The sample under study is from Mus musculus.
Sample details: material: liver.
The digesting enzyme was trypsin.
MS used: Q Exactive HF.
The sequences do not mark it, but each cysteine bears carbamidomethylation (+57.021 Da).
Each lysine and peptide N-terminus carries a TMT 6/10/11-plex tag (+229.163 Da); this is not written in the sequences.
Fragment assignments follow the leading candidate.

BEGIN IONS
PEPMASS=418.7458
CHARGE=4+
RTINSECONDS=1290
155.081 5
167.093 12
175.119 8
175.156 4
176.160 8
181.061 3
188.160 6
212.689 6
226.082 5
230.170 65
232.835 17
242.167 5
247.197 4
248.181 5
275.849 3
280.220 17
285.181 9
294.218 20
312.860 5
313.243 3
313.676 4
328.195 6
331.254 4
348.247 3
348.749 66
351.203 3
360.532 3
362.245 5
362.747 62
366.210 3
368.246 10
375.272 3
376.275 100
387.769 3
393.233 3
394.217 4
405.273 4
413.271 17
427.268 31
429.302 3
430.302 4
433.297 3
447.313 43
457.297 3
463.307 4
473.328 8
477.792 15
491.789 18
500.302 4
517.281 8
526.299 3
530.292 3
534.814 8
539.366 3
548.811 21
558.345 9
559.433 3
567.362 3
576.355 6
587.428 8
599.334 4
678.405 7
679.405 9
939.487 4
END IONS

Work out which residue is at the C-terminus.
It is lysine (K).

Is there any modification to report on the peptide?
None to report.

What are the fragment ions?
cleaved tag 230.17; b2+++ 242.17; b3+++ 285.18; b1++ 294.22; b4+++ 328.20; b2++ 362.75; b5+++ 366.21; y1 376.28; b3++ 427.27; y2-H2O 429.30; y2 447.31; b4++ 491.79; b5++ 548.81; y3-H2O 558.35; a1 559.43; y3 576.36; b1 587.43

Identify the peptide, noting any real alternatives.
KHEENEAK
ID confidence: 99%

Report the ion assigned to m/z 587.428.
At m/z 587.428 the ion is b1, which denotes the first residue (K), charge 1+.